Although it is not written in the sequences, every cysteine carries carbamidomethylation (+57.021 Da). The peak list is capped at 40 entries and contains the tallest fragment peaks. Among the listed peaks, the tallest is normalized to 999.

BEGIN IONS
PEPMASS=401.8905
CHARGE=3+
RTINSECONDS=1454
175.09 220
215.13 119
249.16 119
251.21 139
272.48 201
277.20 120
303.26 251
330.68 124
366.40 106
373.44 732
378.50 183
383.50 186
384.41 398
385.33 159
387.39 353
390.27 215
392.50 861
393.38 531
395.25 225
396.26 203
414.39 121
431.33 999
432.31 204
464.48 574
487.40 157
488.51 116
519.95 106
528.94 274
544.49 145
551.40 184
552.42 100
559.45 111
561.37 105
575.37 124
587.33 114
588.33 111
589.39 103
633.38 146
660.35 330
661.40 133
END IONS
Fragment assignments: 175.09 [y1] | 303.26 [y2] | 431.33 [y3] | 544.49 [y4] | 464.48 [y8^2] | 528.94 [y9^2] | 277.20 [b2] | 660.35 [b6] | 330.68 [b6^2] | 387.39 [b7^2] | 249.16 [a2] | 432.31 [y3+i] | 661.40 [b6+i]
Proposed peptides:
1. FEKPSAIQQR, near certain
Modifications: none
Chemical formula: C53H86N16O16
Calculated mass: 1202.6408 Da
Mass error: +7.4 ppm
Share of listed intensity explained: 40%
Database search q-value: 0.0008
Peptide ends: one end was not made by the enzyme

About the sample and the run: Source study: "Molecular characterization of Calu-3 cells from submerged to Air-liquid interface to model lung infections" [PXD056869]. Derived from Homo sapiens. The sample was digested using trypsin. Spectra from LTQ Orbitrap Velos, fragmentation method CID. Low-resolution MS/MS; allow 0.5 m/z on fragment masses.